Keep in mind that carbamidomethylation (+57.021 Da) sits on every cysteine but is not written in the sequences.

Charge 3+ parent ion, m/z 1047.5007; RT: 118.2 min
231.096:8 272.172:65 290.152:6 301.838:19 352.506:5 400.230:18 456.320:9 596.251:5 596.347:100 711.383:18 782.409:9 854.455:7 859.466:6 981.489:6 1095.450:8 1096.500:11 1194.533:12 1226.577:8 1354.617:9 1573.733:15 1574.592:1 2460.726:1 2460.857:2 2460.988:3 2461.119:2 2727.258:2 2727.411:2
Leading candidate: QDIFTM[Oxidation]IDDVLLFGYQEDQAADPVQPR, strong
Modified residues: oxidation on M6 | Chemical formula: C139H210N34O47S | Calculated mass: 3139.4808 Da | Mass error: -0.2 ppm | Share of listed intensity explained: 68% | Backbone bonds with an ion: 8 of 26 | Protein: DUF7779 domain-containing protein (SMACR_12808, A0A8S8ZJ90) | Residues: 378-404
Peak annotations: 596.347 (y5); 272.172 (y2); 711.383 (y6); 400.230 (y3); 1573.733 (y14); 1194.533 (b10); 782.409 (y7); 1095.450 (b9)

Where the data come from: Material from Sordaria macrospora was analysed. Proteins were cut into peptides with trypsin.